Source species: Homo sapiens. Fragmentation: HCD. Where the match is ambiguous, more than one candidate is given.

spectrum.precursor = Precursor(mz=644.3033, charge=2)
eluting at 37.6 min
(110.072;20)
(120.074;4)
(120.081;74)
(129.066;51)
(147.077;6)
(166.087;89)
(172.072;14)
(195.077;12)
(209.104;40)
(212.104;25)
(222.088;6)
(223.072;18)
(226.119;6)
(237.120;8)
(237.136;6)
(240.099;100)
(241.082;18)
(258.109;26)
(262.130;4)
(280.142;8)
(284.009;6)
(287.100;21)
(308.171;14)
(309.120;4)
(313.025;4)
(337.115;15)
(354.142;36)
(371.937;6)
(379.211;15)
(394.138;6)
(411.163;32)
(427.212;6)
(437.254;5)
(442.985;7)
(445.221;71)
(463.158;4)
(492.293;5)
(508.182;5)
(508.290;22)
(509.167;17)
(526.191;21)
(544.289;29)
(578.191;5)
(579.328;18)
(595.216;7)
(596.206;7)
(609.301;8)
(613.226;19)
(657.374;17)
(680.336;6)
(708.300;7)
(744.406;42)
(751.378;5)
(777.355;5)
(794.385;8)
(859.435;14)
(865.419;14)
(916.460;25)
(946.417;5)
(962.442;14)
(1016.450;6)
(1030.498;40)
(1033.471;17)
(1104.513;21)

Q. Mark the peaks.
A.
110.07	Imm-H
120.08	Imm-F
166.09	y1
172.07	internal-NG
209.10	internal-HA
237.14	internal-VH
240.10	b2-H2O
241.08	b2-NH3
258.11	b2
280.14	internal-HAA
287.10	internal-NGD
308.17	internal-VHA
354.14	b3-H2O
379.21	internal-VHAA
411.16	b4-H2O
427.21	y4-H2O
437.25	internal-SLVH
445.22	y4
526.19	b5-H2O
544.29	y5
613.23	b6-H2O
657.37	y6
744.41	y7
859.44	y8
916.46	y9
962.44	b9-H2O
1030.50	y10
1033.47	b10-H2O
1104.51	b11-H2O

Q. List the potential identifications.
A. EQNGDSLVHAAF, almost certain, 99%

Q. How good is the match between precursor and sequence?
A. theoretical_mz=644.3018; error=+2.3 ppm.

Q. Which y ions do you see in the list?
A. y1, y4, y5, y6, y7, y8, y9 and y10.

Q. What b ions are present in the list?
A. b2.

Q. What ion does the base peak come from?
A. m/z 240.099 is assigned as b2-H2O, that is, the first 2 residues (EQ), charge 1+ after loss of water.